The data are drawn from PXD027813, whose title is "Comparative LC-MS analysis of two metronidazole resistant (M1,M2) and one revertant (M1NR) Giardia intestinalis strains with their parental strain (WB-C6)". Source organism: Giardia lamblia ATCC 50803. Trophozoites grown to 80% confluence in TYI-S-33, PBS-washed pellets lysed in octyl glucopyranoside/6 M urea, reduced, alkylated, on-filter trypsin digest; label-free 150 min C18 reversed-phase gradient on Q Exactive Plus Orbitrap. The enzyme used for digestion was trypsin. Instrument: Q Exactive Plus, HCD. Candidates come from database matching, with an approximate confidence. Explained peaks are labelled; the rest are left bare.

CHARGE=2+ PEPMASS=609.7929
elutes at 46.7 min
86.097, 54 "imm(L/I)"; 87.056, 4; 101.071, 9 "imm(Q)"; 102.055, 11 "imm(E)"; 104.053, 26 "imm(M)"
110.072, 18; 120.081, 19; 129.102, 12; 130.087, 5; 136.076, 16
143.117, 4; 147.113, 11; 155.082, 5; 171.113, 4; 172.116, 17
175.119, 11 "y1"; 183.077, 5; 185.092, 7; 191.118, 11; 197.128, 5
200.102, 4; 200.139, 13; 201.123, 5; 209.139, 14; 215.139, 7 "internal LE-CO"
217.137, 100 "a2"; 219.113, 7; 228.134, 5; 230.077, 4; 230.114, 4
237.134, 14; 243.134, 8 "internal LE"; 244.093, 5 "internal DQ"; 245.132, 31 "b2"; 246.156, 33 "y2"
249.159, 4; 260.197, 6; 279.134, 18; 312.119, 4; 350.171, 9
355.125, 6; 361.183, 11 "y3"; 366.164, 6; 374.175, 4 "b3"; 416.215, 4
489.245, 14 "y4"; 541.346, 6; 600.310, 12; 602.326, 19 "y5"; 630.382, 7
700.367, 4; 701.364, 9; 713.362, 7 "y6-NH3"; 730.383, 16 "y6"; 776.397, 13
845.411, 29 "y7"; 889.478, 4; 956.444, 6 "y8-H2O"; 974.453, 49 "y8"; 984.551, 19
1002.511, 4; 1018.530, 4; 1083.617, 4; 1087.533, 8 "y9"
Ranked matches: {"MLEDQLQDAR": 0.99}
PTMs: none | Chemical formula: C49H83N15O19S | Precursor error: +0.2 ppm | Explained intensity: 56% | Measured neutral mass: 1217.571 Da